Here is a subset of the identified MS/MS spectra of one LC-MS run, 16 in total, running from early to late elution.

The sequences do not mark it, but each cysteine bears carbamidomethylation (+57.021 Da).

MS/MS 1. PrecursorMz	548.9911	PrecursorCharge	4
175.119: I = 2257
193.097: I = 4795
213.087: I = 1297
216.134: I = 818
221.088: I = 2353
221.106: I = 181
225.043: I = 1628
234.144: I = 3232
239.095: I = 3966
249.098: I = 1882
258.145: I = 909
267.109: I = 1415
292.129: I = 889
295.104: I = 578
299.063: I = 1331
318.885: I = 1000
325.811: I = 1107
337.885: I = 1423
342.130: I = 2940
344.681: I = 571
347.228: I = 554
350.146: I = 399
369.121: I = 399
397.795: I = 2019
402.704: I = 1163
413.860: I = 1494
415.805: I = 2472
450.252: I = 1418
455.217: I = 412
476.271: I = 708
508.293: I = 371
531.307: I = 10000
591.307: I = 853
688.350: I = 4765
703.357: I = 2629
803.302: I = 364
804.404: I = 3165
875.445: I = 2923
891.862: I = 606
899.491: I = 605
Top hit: LKEHM(ox)QYCM(ox)DHPDEISK (prob. 90%)
Annotation: y2-H2O = 216.134, y2 = 234.144, y6^2 = 344.681, y3 = 347.228, y4 = 476.271, b4 = 508.293, y6 = 688.350
Likely co-fragmented peptide: GYATGDPMKR, 2+, precursor 548.27. Ions: y1 = 175.119, b3 = 292.129, y4 = 531.307, y6 = 703.357, y7 = 804.404, y8 = 875.445

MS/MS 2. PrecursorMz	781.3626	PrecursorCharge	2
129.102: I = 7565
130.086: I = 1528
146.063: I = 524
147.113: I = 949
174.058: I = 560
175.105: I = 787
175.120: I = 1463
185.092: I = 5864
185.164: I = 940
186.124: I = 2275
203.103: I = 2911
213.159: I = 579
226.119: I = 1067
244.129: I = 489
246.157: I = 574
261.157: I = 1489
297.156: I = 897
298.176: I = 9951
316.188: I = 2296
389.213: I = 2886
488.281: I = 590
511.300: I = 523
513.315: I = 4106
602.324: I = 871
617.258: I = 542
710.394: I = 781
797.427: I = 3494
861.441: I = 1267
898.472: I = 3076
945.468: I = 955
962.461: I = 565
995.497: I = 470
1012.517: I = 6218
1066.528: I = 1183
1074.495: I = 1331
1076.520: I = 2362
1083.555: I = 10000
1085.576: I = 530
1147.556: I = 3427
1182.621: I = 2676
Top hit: (ac)-MEGKEEDVNVGANK (prob. 90%)
Annotation: y1-H2O = 129.102, y1-NH3 = 130.086, a1 = 146.063, y1 = 147.113, b1 = 174.058, y2-NH3 = 244.129, y2 = 261.157, y4 = 389.213, y5 = 488.281, y6 = 602.324, b5 = 617.258, y9 = 945.468, y10 = 1074.495

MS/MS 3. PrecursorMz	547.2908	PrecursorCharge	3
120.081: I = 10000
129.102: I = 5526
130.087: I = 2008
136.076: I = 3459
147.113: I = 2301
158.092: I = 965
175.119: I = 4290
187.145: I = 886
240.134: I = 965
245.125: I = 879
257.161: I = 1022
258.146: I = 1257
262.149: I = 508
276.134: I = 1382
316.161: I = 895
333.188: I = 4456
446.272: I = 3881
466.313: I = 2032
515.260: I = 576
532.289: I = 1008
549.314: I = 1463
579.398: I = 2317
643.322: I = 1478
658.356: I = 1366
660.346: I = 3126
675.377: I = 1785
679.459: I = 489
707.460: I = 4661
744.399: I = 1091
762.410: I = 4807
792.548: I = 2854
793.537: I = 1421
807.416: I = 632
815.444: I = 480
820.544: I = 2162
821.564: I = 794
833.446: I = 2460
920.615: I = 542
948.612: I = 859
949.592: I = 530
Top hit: KQFQQFASQTIASR (prob. 99%)
Annotation: b2-H2O^2 = 120.081, y1-NH3 = 158.092, y1 = 175.119, b2-NH3 = 240.134, y2-NH3 = 245.125, b2 = 257.161, y2 = 262.149, internal QF = 276.134, y3-NH3 = 316.161, y3 = 333.188, y4 = 446.272, b4-NH3 = 515.260, b4 = 532.289, b5-NH3 = 643.322, y6-NH3 = 658.356, b5 = 660.346, y6 = 675.377, y7-H2O = 744.399, y7 = 762.410, b6 = 807.416, y8-H2O = 815.444, y8 = 833.446

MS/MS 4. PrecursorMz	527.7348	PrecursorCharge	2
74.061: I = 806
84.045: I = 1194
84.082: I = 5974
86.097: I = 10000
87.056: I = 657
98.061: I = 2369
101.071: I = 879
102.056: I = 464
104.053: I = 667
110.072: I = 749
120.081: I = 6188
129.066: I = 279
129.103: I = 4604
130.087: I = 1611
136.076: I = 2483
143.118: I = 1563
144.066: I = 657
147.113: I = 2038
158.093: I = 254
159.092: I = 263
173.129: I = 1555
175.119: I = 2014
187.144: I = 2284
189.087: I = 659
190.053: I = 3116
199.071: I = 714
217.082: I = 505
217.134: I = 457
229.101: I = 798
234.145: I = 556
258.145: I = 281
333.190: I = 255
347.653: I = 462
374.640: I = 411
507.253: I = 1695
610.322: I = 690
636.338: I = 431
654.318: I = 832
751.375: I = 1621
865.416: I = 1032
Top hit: (ac)-M(ox)NPFSSGTR (prob. 99%)
Annotation: immonium T = 74.061, immonium N = 87.056, immonium M = 104.053, immonium F = 120.081, y1-NH3 = 158.093, y1 = 175.119, b1 = 190.053, y3 = 333.190, y5 = 507.253, y6 = 654.318, y7 = 751.375, y8 = 865.416

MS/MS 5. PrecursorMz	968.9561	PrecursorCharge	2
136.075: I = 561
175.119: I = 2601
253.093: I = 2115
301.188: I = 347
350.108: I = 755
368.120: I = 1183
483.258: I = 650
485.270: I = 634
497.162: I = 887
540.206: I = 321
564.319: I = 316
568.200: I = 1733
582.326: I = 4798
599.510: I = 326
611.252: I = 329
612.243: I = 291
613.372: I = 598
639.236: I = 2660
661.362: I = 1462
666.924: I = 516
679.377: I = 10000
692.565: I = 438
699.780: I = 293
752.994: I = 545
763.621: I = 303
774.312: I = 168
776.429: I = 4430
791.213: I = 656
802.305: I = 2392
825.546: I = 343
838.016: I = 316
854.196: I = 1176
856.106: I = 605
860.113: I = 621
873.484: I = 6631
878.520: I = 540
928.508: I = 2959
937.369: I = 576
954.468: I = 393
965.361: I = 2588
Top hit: HDDEAAYYVPPPPPSGPK (prob. 99%)
Annotation: immonium Y = 136.075, b2 = 253.093, y3 = 301.188, b3-H2O = 350.108, b3 = 368.120, y5 = 485.270, b4 = 497.162, a5 = 540.206, y6-H2O = 564.319, b5 = 568.200, y6 = 582.326, b6 = 639.236, y7-H2O = 661.362, y7 = 679.377, y8 = 776.429, b7 = 802.305, y9 = 873.484, a8 = 937.369, b8 = 965.361

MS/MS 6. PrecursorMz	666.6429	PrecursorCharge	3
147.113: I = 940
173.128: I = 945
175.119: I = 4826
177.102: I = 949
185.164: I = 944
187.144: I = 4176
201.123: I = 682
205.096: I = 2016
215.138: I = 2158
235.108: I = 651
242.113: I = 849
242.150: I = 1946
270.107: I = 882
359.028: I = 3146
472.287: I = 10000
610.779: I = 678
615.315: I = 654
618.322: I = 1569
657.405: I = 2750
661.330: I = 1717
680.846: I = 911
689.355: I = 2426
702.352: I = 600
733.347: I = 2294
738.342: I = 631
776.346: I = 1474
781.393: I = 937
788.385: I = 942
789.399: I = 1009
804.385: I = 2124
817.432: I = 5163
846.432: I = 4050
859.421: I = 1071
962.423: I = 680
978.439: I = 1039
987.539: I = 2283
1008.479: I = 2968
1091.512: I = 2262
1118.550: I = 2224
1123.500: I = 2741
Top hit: FGGDDFSGNNGLCGKPLSR (prob. 90%)
Annotation: y1 = 175.119, a2 = 177.102, b2 = 205.096, y4 = 472.287, y6 = 657.405, y7 = 817.432, y9 = 987.539

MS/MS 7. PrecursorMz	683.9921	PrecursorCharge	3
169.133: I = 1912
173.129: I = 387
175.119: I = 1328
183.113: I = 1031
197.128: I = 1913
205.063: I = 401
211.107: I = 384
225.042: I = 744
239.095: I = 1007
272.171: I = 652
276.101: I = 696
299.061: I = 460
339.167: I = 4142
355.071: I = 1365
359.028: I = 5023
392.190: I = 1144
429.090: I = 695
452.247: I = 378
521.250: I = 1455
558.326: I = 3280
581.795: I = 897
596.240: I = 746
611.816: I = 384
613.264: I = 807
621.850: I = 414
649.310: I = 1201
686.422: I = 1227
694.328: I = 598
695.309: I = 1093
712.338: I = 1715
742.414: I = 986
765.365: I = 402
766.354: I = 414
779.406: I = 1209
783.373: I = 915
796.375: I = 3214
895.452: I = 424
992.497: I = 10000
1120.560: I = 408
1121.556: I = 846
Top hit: QQNQGGVAM(ox)GAPVFQGGMTR (prob. 99%)
Annotation: internal PV-CO = 169.133, y1 = 175.119, internal PV = 197.128, internal M(ox)G = 205.063, internal AM(ox)G = 276.101, y5 = 521.250, b6-NH3 = 596.240, b6 = 613.264, y6 = 649.310, b7-H2O = 694.328, b7-NH3 = 695.309, b7 = 712.338, b8-H2O = 765.365, b8-NH3 = 766.354, b8 = 783.373, y7 = 796.375, y8 = 895.452, y9 = 992.497, y11 = 1120.560

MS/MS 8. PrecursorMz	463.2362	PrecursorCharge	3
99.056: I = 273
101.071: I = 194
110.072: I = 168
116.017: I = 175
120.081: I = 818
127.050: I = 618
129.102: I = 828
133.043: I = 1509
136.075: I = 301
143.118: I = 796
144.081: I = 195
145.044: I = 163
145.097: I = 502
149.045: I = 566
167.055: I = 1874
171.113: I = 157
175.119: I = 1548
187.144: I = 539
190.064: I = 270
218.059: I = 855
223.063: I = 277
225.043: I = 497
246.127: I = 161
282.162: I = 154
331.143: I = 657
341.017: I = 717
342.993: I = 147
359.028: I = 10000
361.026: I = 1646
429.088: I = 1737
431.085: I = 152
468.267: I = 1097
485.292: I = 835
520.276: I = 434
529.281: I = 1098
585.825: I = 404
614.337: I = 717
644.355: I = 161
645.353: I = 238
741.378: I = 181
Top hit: CGLEGICIPGRR (prob. 90%)
Annotation: a1 = 133.043, y1 = 175.119, a2 = 190.064, b2 = 218.059, b3 = 331.143, y4-NH3 = 468.267, y4 = 485.292, y9-H2O^2 = 520.276, y9^2 = 529.281, y10^2 = 585.825, y11^2 = 614.337, y6-NH3 = 741.378

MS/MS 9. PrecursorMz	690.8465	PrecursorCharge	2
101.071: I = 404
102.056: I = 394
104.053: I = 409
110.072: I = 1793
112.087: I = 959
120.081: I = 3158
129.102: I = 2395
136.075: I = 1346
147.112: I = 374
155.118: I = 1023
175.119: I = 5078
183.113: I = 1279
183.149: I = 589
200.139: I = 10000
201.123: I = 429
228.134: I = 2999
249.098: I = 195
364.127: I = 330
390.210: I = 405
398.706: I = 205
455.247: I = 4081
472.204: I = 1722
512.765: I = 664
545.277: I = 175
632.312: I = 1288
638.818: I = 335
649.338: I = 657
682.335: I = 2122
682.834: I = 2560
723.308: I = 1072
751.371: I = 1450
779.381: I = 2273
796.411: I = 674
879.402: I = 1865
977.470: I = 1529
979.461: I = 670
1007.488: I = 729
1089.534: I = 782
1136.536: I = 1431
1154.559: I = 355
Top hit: NIEDIFSSGSRR (prob. 99%)
Annotation: immonium E = 102.056, immonium R-NH3 = 112.087, immonium F = 120.081, y1 = 175.119, a2 = 200.139, b2 = 228.134, y7^2 = 398.706, y8^2 = 455.247, b4 = 472.204, y9^2 = 512.765, y5-NH3 = 545.277, y6-NH3 = 632.312, y6 = 649.338, precursor-NH3^2 = 682.335, precursor-NH3^2+i = 682.834, y7-NH3 = 779.381, y7 = 796.411, y9-NH3 = 1007.488, y10-NH3 = 1136.536

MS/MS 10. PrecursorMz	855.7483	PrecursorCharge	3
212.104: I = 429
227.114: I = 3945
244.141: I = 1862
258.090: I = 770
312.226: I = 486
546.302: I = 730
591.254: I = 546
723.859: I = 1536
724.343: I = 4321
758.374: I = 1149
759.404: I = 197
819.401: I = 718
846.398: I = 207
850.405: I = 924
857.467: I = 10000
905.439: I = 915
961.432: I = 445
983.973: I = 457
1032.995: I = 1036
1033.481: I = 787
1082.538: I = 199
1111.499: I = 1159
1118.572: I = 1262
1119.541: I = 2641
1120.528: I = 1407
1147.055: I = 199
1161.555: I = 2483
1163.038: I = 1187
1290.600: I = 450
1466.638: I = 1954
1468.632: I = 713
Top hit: SRPCVSAFVDRGDFDPNVSGGVAR (prob. 90%)
Annotation: internal PN = 212.104, b2-NH3 = 227.114, b2 = 244.141, internal PC = 258.090, y6 = 546.302, y14^2 = 723.859, b13^2 = 724.343, b7 = 758.374, y8 = 759.404, b15-H2O^2 = 846.398, b8 = 905.439, y20^2 = 1032.995, y11 = 1118.572, b10 = 1119.541, y22^2 = 1161.555, y13 = 1290.600

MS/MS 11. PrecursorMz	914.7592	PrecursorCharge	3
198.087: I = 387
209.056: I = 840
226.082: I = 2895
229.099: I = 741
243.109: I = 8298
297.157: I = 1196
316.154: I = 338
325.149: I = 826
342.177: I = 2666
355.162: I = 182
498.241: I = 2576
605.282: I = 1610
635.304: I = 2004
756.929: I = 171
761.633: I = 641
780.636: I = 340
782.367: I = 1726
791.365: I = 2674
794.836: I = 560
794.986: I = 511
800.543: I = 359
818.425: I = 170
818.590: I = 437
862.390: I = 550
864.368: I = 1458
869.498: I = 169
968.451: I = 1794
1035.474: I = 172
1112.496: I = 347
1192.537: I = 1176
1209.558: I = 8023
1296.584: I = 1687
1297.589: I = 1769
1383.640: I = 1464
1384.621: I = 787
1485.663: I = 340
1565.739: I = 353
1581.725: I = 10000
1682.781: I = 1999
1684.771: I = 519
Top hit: NQVQSVEFQTPTSSPGSWFHGHER (prob. 99%)
Annotation: b2-NH3 = 226.082, b2 = 243.109, internal SVE = 316.154, b3-NH3 = 325.149, b3 = 342.177, y4 = 498.241, y10^2 = 605.282, y5 = 635.304, y6 = 782.367, y14^2 = 791.365, y7 = 968.451, y18-NH3^2 = 1035.474, y9 = 1112.496, y10-NH3 = 1192.537, y10 = 1209.558, y11 = 1296.584, y11+i = 1297.589, y12 = 1383.640, y14 = 1581.725, y15 = 1682.781

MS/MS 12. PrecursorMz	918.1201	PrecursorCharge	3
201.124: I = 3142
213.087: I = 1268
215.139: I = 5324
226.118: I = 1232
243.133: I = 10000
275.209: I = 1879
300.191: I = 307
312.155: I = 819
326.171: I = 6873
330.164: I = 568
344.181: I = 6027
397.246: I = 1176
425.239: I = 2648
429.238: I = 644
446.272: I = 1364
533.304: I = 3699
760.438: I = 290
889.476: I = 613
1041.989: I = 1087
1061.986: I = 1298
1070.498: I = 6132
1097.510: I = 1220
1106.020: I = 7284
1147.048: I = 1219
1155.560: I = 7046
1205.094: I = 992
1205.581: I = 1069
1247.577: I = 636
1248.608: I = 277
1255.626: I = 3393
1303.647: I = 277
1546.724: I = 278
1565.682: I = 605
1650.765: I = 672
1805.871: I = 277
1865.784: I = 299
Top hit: IETVVAGNYLEMEREEENISGNKK (prob. 99%)
Annotation: internal TV = 201.124, a2 = 215.139, b2 = 243.133, y2 = 275.209, internal TVV = 300.191, internal ETV-H2O = 312.155, b3-H2O = 326.171, internal ETV = 330.164, b3 = 344.181, b4-H2O = 425.239, y4-NH3 = 429.238, y4 = 446.272, y5 = 533.304, y7 = 760.438, y8 = 889.476, y17^2 = 1041.989, y18-NH3^2 = 1061.986, y18^2 = 1070.498, y19-NH3^2 = 1097.510, y19^2 = 1106.020, y20-NH3^2 = 1147.048, y20^2 = 1155.560, y21^2 = 1205.094, y22^2 = 1255.626, y11 = 1303.647, y13-NH3 = 1546.724, y15 = 1805.871

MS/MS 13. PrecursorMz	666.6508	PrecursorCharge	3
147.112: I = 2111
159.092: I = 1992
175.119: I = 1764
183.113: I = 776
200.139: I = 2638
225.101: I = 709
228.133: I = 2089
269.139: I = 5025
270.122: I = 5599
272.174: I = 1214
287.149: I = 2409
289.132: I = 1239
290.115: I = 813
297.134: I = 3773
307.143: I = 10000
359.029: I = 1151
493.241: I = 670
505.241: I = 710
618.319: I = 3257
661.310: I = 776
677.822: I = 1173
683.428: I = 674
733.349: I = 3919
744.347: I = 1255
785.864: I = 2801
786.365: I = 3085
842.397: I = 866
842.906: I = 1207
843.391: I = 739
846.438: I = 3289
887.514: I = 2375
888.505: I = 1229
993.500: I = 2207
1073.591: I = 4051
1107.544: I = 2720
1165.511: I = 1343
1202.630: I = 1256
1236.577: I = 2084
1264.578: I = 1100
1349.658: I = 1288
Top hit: QWLSEIDRYANESVCK (prob. 90%)
Annotation: y1 = 147.112, immonium W = 159.092, a2 = 287.149, y2-H2O = 289.132, y2-NH3 = 290.115, b2-H2O = 297.134, y2 = 307.143, y4 = 493.241, y11^2 = 677.822, y12-H2O^2 = 733.349, b12-H2O^2 = 744.347, y13^2 = 785.864, y13^2+i = 786.365, y14^2 = 842.397, y14^2+i = 842.906

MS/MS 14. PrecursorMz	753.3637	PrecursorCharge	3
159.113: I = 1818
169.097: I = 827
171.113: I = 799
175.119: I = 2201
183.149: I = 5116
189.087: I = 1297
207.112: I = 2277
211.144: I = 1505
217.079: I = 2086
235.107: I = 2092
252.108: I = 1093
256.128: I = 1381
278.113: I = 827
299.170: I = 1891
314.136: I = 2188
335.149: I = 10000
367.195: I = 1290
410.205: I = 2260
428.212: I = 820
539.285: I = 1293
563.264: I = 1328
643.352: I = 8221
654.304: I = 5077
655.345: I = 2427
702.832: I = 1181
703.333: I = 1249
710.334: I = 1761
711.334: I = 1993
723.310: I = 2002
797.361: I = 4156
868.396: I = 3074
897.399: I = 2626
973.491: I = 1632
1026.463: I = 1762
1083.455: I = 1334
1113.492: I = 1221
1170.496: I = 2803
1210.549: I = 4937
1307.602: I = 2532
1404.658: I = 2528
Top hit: SEPIPASATPPPSSAASFLDCR (prob. 99%)
Annotation: internal PA = 169.097, y1 = 175.119, internal PI-CO = 183.149, a2 = 189.087, internal SF-CO = 207.112, internal PI = 211.144, b2 = 217.079, internal SF = 235.107, internal PAS = 256.128, b3 = 314.136, y2 = 335.149, internal ATPP = 367.195, internal PASAT = 428.212, y4 = 563.264, y12^2 = 654.304, y13^2 = 702.832, y13^2+i = 703.333, y5 = 710.334, y6 = 797.361, y7 = 868.396, y9 = 1026.463, y10 = 1113.492, y11 = 1210.549, y12 = 1307.602, y13 = 1404.658

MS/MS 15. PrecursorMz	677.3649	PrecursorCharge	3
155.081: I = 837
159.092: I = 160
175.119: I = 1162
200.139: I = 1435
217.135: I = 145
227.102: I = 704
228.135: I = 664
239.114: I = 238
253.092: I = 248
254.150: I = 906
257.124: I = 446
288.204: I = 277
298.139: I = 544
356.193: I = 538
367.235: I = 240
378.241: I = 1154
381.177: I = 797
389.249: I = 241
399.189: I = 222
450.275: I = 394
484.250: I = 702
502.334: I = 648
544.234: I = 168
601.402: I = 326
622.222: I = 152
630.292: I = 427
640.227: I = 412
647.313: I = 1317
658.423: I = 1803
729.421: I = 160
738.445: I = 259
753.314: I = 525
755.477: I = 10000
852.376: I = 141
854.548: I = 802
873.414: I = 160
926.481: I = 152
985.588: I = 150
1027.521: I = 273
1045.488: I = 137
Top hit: NIQQYPEATMVPGVLTIR (prob. 99%)
Annotation: internal PG = 155.081, y1 = 175.119, a2 = 200.139, internal PE = 227.102, b2 = 228.135, internal VPG = 254.150, internal QQ = 257.124, y2 = 288.204, internal PEA = 298.139, b3 = 356.193, internal PGVL = 367.235, y7^2 = 378.241, y3 = 389.249, internal PEAT = 399.189, b4 = 484.250, y4 = 502.334, y5 = 601.402, b5-NH3 = 630.292, b5 = 647.313, y6 = 658.423, y7-NH3 = 738.445, y7 = 755.477, y8 = 854.548, b7 = 873.414, y9 = 985.588, b9 = 1045.488

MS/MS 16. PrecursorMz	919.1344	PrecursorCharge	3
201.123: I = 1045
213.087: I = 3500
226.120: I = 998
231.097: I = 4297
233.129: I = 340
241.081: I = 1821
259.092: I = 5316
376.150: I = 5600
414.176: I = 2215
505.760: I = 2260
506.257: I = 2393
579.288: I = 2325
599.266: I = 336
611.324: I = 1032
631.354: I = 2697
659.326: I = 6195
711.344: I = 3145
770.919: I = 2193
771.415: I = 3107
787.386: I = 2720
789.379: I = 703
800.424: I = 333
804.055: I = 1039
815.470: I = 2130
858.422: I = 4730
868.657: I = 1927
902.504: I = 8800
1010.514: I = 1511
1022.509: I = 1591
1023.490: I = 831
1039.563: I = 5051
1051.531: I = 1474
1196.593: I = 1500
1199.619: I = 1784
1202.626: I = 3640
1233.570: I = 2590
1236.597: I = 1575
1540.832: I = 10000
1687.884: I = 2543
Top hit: EEVPSLFEHFPQIYHSALSQQLR (prob. 90%)
Annotation: internal SL = 201.123, internal PQ = 226.120, a2 = 231.097, b2-H2O = 241.081, b2 = 259.092, internal FEH = 414.176, y5 = 631.354, internal PSLFEH = 711.344, y13^2 = 770.919, y13^2+i = 771.415, y7 = 815.470, y8 = 902.504, y9 = 1039.563, y20^2 = 1199.619, y10 = 1202.626, y13 = 1540.832, y14 = 1687.884

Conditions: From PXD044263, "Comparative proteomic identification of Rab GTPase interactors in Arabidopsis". Derived from Arabidopsis thaliana. Experimental condition: strain: Col-0; material: roots; treatment: naphthyl acetic acid; dose: 5 µM; time: 3 days after treatment (17 days growth); medium: 0.3x Murashige and Skoog, 1% sucrose, liquid; extract: anti-GFP co-immunoprecipitation of crosslinked microsomes. Proteolysis was carried out with trypsin. Instrument | Q Exactive.